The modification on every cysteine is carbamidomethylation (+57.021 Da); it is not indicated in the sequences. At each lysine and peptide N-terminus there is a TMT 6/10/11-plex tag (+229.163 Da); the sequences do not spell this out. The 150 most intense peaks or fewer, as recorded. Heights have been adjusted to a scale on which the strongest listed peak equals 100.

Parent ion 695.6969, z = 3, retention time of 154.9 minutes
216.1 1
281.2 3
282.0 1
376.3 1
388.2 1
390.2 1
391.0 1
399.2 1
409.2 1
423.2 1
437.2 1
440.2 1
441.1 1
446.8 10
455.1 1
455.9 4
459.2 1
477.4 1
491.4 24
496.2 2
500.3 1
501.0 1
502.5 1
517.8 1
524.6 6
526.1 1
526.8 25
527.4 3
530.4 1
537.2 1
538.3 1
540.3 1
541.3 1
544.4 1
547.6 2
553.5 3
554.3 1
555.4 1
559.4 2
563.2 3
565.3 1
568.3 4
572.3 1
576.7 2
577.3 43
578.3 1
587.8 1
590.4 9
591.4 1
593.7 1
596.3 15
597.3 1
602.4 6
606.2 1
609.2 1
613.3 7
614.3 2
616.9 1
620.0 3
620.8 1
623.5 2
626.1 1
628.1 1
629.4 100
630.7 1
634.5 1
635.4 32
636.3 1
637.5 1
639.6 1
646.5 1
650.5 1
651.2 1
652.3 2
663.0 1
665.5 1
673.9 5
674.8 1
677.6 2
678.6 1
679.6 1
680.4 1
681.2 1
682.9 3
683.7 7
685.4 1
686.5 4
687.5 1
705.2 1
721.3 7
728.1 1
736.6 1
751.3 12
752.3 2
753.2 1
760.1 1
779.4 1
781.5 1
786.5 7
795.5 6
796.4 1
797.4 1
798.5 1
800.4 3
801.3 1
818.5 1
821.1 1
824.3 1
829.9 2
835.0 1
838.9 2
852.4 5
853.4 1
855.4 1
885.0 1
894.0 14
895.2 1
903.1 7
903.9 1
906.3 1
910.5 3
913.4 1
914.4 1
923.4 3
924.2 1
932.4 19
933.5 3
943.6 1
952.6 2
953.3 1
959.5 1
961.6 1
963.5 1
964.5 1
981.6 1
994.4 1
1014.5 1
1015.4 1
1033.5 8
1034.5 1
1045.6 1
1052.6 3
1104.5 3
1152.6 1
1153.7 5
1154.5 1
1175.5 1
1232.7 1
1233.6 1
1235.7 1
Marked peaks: 281.2 y(2), 446.8 b(7)-H2O++, 491.4 b(8)++, 526.8 b(9)++, 568.3 b(10)-H2O++, 577.3 b(10)++, 596.3 b(4)-NH3, 597.3 b(4)-NH3 isotope, 613.3 b(4), 614.3 b(4) isotope, 673.9 b(12)-H2O++, 682.9 b(12)++, 721.3 y(7), 751.3 b(14)-H2O++ or b(14)-NH3++, 786.5 b(15)-H2O++, 795.5 b(15)++, 838.9 b(16)++, 894.0 b(17)-H2O++, 903.1 b(17)++, 910.5 b(7), 932.4 y(9), 933.5 y(9) isotope, 952.6 b(18)++, 1033.5 y(10), 1034.5 y(10) isotope, 1052.6 b(9), 1104.5 y(11), 1153.7 b(10), 1154.5 b(10) isotope
Interpretation: SAPQPSLAATPNPGASQVY (prob. 99%)
Mods: only the fixed ones
Theoretical neutral mass: 2084.0741 Da
Termini: one end was not made by the enzyme
Residues whose order the peaks leave open: S1-Q4, P5-L7, P11-N12, P13-A15

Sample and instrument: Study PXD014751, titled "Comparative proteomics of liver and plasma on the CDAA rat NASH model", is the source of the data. Sample from Rattus norvegicus. Conditions of this sample: strain: Han Wistar (RjHan:WI); time: 12 weeks on diet; diet: CDAA and CSAA animals mixed in one TMT plex. Protein cleavage by trypsin. Which instrument and fragmentation? Orbitrap Fusion Lumos and CID. The fragment scans are low resolution (about ±0.5 m/z).